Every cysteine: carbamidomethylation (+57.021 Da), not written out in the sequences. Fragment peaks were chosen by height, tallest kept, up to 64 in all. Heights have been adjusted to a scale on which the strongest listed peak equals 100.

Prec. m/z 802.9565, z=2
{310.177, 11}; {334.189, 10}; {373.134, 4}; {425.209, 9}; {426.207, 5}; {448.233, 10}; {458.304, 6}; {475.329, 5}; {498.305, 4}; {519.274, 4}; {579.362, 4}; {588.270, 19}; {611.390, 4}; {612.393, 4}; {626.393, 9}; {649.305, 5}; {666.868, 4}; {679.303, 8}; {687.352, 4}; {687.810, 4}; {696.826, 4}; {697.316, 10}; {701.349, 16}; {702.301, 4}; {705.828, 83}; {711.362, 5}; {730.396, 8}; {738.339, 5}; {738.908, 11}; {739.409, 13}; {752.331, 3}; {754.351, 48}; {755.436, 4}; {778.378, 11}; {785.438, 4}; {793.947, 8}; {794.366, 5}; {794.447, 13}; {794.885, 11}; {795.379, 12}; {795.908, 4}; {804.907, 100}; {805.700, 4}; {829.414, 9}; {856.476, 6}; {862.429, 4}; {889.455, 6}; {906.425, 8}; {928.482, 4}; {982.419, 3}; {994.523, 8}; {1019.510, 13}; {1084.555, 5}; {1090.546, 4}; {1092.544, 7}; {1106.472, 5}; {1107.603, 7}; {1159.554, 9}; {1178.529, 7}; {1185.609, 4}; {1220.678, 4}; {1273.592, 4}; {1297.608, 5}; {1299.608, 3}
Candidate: KQQLLENEFSLKK [fairly high, 90%]
Elemental formula: C72H121N19O22
Monoisotopic mass: 1603.8934 Da
Precursor error: +3.2 ppm
Explained intensity: 13%
Bonds covered: 4 of 12
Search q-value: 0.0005
Precursor neutral mass: 1603.898 Da
Labelled peaks: 475.33 = y4, 994.52 = y8, 1107.60 = y9, 738.91 = y12++, 498.31 = b4, 611.39 = b5, 458.30 = y4-NH3, 730.40 = y12-NH3++, 793.95 = prec-H2O++, 794.45 = prec-NH3++, 739.41 = y12++ isotope
Probable second peptide in the scan: VPHNACVQIYDYK (2+), giving 310.18 = y2, 334.19 = b3, 448.23 = b4, 588.27 = y4, 679.30 = b6, 701.35 = y5, 829.41 = y6, 906.43 = b8, 928.48 = y7, 1019.51 = b9, 1159.55 = y9, 1273.59 = y10, 1297.61 = b11

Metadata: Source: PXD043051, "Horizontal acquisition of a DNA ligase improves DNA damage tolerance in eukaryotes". Derived from Adineta vaga. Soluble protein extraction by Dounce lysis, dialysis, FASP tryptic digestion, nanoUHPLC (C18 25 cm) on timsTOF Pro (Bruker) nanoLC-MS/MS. Conditions of this sample: material: whole animal soluble protein extract. Protease used: trypsin. For these measurements the instrument was timsTOF Pro.